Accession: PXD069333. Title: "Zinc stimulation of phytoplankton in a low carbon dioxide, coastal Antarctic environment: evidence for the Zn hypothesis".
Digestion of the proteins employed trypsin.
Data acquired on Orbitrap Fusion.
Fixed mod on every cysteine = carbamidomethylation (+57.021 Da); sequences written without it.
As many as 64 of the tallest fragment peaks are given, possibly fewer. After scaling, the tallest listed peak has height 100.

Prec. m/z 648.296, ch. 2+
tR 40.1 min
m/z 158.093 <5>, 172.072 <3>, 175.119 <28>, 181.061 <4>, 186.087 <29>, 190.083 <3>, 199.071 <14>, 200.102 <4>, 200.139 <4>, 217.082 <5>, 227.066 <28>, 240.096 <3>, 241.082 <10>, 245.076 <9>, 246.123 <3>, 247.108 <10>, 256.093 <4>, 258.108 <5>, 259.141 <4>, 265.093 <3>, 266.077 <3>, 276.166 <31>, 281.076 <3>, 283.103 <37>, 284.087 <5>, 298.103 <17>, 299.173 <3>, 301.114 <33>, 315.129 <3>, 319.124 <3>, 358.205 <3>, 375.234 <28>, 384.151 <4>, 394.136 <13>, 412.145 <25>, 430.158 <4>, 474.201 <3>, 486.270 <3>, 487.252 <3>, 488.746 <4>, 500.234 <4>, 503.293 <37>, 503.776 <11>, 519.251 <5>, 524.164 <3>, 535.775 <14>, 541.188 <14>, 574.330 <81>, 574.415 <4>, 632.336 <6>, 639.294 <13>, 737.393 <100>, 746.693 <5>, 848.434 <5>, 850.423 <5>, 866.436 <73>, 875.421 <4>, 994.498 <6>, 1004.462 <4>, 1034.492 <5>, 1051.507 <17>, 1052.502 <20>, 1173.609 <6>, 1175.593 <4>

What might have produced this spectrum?
EDGQEYGQITR (almost certain)

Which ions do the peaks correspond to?
* 737.393 = y6
* 574.330 = y5
* 866.436 = y7
* 301.114 = internal DGQ
* 276.166 = y2
* 186.087 = internal GQ
* 227.066 = b2-H2O
* 175.119 = y1
* 412.145 = b4-H2O
* 1052.502 = y9 13C
* 1051.507 = y9
* 541.188 = b5-H2O
* 639.294 = parent-H2O++
* 245.076 = b2
* 994.498 = y8
* 284.087 = b3-H2O
* 158.093 = y1-NH3
* 217.082 = a2
* 1034.492 = y9-NH3
* 258.108 = internal QE
* 259.141 = y2-NH3
* 488.746 = y8-H2O++
* 430.158 = b4
* 315.129 = internal GQE
* 299.173 = internal GQI
* 240.096 = internal QE-H2O

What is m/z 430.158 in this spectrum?
The signal at m/z 430.158 is annotated b4: the first 4 residues (EDGQ), charge 1+.

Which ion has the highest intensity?
m/z 737.393 is due to y6, that is, the last 6 residues (YGQITR), charge 1+.

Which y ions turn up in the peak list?
y1, y2, y5, y6, y7, y8 and y9.

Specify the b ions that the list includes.
b2 and b4.